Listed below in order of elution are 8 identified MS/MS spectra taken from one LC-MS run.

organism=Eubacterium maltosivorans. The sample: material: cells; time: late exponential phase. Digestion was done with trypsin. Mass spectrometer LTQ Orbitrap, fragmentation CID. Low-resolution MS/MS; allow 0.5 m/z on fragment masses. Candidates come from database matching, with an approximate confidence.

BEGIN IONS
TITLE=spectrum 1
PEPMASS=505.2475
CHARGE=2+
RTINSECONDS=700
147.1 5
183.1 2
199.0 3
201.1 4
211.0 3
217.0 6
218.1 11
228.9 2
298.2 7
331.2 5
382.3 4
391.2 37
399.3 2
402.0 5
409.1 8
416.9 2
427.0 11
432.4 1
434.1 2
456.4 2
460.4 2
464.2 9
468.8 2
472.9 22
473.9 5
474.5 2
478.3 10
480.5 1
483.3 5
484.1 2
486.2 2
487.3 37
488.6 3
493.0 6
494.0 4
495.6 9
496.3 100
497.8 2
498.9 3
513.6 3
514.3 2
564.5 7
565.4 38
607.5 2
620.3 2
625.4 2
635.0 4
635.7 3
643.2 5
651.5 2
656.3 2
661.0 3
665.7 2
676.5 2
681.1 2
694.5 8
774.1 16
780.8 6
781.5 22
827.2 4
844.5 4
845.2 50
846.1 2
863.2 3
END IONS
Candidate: EVSESM(ox)LAK (0.99)
Molecular formula: C41H72N10O17S
Error: +0.7 ppm
Backbone bonds with an ion: 7 of 8
Assignments: 147.1 -> y1, 218.1 -> y2, 331.2 -> y3, 478.3 -> y4, 565.4 -> y5, 694.5 -> y6, 781.5 -> y7, 391.2 -> y7²⁺, 298.2 -> b3-H2O, 514.3 -> b5-H2O, 496.3 -> prec-H2O²⁺

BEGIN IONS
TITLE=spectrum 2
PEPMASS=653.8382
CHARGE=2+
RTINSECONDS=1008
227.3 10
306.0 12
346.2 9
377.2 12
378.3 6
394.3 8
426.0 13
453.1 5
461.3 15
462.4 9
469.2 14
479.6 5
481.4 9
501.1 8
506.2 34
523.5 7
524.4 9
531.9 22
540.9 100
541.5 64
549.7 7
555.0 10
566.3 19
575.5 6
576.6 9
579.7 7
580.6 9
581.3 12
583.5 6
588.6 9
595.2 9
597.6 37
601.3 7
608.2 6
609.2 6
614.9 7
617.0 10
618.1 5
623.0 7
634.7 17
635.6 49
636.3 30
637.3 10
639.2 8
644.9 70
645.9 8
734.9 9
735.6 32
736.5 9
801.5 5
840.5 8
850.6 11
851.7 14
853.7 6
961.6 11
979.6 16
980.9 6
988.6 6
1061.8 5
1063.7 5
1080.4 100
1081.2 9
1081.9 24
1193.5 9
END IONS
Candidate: IITEDTKEAMR (0.99)
Molecular formula: C54H95N15O20S
Error: +1.5 ppm
Backbone bonds with an ion: 9 of 10
Assignments: 306.0 -> y2, 377.2 -> y3, 506.2 -> y4, 634.7 -> y5, 735.6 -> y6, 850.6 -> y7, 426.0 -> y7²⁺, 979.6 -> y8, 1080.4 -> y9, 540.9 -> y9²⁺, 1193.5 -> y10, 597.6 -> y10²⁺, 227.3 -> b2, 801.5 -> b7, 961.6 -> y8-H2O, 1063.7 -> y9-NH3, 644.9 -> prec-H2O²⁺, 736.5 -> y6 13C, 1081.2 -> y9 13C

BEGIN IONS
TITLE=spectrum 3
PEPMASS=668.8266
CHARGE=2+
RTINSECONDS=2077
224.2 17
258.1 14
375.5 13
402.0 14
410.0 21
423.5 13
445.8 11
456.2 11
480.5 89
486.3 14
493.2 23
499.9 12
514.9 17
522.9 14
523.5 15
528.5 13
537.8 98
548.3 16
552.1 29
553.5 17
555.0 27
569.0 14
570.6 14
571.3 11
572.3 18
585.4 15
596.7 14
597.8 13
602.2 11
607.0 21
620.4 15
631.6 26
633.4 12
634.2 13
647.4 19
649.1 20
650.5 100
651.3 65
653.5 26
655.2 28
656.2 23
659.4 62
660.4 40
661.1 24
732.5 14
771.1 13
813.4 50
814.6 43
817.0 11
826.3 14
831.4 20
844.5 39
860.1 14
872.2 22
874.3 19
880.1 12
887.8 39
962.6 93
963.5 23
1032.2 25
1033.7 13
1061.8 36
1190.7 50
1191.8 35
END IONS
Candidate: FDDDRIAEVEK (0.98)
Molecular formula: C57H89N15O22
Error: +6.0 ppm
Backbone bonds with an ion: 6 of 10
Assignments: 375.5 -> y3, 844.5 -> y7, 480.5 -> y8²⁺, 537.8 -> y9²⁺, 493.2 -> b4, 962.6 -> b8, 1061.8 -> b9, 1190.7 -> b10, 486.3 -> y4-H2O, 659.4 -> prec-H2O²⁺, 963.5 -> b8 13C, 1191.8 -> b10 13C

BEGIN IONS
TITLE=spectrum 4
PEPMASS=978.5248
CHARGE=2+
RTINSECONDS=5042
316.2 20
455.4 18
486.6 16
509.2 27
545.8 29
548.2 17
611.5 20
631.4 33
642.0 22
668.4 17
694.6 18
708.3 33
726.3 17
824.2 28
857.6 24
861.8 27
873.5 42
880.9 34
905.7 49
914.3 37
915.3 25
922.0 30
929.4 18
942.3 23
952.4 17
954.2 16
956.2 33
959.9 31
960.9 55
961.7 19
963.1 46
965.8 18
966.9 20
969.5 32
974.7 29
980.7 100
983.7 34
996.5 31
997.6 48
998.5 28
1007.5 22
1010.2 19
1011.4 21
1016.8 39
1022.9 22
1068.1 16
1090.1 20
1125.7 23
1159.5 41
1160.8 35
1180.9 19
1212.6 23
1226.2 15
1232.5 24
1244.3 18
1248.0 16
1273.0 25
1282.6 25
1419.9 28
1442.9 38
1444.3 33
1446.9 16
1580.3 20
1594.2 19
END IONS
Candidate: LGLTEDDLELYGKYKAK (0.90)
Molecular formula: C89H142N20O29
Error: +5.1 ppm
Backbone bonds with an ion: 6 of 16
Assignments: 509.2 -> y4, 694.6 -> y6, 1212.6 -> y10, 1442.9 -> y12, 922.0 -> y16²⁺, 905.7 -> b16²⁺, 726.3 -> b7-H2O, 857.6 -> y7 or b8, 969.5 -> prec-H2O²⁺

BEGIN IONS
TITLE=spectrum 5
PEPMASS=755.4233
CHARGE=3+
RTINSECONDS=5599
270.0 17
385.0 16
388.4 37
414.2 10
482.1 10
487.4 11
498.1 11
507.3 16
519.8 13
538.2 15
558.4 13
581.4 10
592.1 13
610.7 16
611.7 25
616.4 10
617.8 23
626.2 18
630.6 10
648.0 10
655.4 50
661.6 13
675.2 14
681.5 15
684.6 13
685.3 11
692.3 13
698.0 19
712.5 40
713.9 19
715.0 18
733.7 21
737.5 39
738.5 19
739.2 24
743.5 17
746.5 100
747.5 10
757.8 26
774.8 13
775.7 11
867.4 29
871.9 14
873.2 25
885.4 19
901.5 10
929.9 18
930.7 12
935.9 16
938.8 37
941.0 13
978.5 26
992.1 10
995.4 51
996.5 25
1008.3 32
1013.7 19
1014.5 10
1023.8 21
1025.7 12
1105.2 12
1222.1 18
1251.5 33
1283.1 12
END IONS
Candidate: GDVLKPGDVIGTVQETPAVLQK (0.99)
Molecular formula: C100H170N26O33
Error: +2.5 ppm
Backbone bonds with an ion: 9 of 21
Assignments: 388.4 -> y3, 487.4 -> y4, 558.4 -> y5, 655.4 -> y6, 885.4 -> y8, 1013.7 -> y9, 507.3 -> y9²⁺, 385.0 -> b4, 498.1 -> b10²⁺, 1251.5 -> b13, 938.8 -> b19²⁺, 995.4 -> b20²⁺, 681.5 -> b14-H2O²⁺, 692.3 -> y13²⁺ or y20-H2O³⁺, 1014.5 -> y9 13C

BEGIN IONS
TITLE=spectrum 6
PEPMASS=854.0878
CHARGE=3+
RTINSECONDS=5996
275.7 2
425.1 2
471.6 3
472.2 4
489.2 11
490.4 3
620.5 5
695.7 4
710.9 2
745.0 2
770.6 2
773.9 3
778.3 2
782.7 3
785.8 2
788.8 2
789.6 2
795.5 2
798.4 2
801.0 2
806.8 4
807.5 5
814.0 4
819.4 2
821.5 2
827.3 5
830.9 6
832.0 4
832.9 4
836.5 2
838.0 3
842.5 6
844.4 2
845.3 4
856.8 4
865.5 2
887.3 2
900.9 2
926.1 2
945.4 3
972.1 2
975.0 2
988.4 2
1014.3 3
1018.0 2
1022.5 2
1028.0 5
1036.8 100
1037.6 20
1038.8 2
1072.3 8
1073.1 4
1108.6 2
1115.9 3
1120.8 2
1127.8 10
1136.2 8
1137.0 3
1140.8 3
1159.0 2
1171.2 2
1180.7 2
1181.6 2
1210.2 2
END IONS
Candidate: AAM(ox)QAPSAGNQQPWEFIVVEDKK (0.90)
Molecular formula: C113H174N30O36S
Error: -0.5 ppm
Backbone bonds with an ion: 5 of 22
Assignments: 695.7 -> y11²⁺, 1036.8 -> y18²⁺, 1072.3 -> y19²⁺, 1136.2 -> y20²⁺, 489.2 -> b5, 972.1 -> b18²⁺, 472.2 -> b5-NH3, 490.4 -> b5 13C

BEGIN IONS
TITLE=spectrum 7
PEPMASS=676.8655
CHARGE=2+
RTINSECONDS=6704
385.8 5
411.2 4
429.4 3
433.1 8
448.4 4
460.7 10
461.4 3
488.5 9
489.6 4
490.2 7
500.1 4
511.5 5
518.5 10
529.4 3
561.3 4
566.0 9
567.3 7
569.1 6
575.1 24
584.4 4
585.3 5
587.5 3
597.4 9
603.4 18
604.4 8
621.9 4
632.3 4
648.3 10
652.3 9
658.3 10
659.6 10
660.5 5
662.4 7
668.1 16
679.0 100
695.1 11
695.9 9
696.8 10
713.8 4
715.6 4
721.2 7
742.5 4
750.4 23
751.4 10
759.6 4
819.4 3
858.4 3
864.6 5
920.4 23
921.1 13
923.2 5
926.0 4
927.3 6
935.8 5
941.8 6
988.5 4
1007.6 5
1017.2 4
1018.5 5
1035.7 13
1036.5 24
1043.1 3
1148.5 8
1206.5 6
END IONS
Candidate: GFLDGIFDVNKK (0.99)
Molecular formula: C63H97N15O18
Error: +2.1 ppm
Backbone bonds with an ion: 7 of 11
Assignments: 488.5 -> y4, 920.4 -> y8, 460.7 -> y8²⁺, 1035.7 -> y9, 518.5 -> y9²⁺, 1148.5 -> y10, 575.1 -> y10²⁺, 648.3 -> y11²⁺, 433.1 -> b4, 490.2 -> b5, 1206.5 -> b11, 1018.5 -> y9-NH3, 566.0 -> y10-H2O²⁺, 603.4 -> y5 or b6, 750.4 -> y6 or b7, 668.1 -> prec-H2O²⁺

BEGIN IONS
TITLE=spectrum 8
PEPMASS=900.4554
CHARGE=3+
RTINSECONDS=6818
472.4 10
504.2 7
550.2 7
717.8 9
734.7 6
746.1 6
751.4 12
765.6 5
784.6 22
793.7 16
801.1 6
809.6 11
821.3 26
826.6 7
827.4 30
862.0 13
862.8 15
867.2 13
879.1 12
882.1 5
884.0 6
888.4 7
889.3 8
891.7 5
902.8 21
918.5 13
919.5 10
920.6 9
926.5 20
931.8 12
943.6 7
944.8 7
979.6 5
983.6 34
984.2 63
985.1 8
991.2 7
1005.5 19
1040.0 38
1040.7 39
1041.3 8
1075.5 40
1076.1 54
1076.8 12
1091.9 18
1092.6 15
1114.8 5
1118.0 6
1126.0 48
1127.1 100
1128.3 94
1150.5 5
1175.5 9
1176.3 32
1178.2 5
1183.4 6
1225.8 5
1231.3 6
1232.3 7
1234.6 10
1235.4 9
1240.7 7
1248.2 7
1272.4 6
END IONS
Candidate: GYEVTAINEHGEVIEDLAERIEGR (0.90)
Molecular formula: C115H183N33O42
Error: +9.1 ppm
Backbone bonds with an ion: 10 of 23
Assignments: 943.6 -> y8, 472.4 -> y8²⁺, 793.7 -> y14²⁺, 862.0 -> y15²⁺, 983.6 -> y17²⁺, 1040.0 -> y18²⁺, 1075.5 -> y19²⁺, 1126.0 -> y20²⁺, 751.4 -> y20³⁺, 1175.5 -> y21²⁺, 827.4 -> y22³⁺, 550.2 -> b5, 879.1 -> b16²⁺, 1234.6 -> b22²⁺, 784.6 -> y14-H2O²⁺ or y21³⁺, 821.3 -> b15²⁺ or y22-H2O³⁺